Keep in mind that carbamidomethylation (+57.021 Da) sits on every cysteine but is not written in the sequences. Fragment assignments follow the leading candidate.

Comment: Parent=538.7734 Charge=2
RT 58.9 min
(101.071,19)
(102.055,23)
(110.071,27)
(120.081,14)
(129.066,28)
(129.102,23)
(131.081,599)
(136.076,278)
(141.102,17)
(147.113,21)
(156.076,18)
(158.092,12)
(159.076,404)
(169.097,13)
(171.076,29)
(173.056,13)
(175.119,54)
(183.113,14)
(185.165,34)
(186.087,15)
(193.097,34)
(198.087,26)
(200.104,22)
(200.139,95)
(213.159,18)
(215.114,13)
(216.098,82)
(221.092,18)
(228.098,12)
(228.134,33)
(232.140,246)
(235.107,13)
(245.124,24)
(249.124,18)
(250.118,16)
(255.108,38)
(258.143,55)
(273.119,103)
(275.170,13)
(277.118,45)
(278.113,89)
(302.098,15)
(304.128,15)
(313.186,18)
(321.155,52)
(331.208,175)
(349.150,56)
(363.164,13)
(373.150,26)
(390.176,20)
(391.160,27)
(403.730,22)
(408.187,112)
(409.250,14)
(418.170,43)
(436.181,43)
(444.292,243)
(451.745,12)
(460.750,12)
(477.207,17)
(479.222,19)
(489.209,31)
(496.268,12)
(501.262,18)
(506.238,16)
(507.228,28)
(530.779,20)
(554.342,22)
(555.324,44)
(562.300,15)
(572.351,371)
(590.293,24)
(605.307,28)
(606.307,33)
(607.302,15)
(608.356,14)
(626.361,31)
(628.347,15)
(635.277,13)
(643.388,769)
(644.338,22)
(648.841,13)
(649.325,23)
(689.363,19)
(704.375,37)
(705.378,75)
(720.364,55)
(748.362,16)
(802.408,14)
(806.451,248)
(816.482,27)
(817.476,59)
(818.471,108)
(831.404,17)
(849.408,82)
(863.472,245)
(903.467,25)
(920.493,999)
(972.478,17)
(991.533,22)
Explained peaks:
147.113  y1
275.170  y3
562.300  y5
649.325  y6
720.364  y7
849.408  y8
228.134  b2
129.102  y1-H2O
258.143  y3-NH3
831.404  y8-H2O
200.139  a2
102.055  E immonium
Best match: NLEASWTGAK
Match probability: 90%
PTMs: none | Theoretical neutral mass: 1075.5298 Da | Mass error: +2.2 ppm | Share of listed intensity explained: 6%

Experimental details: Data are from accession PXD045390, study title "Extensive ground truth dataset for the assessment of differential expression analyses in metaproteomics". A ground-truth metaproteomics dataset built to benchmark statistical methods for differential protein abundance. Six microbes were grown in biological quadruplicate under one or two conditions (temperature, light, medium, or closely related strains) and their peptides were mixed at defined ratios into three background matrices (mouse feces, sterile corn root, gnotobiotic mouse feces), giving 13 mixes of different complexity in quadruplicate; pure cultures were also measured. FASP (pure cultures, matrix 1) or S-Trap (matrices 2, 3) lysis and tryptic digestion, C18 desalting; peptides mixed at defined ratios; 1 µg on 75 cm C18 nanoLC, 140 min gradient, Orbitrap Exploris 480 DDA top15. Enzyme used for proteolysis: trypsin. The instrument was Orbitrap Exploris 480, and the fragmentation method was HCD.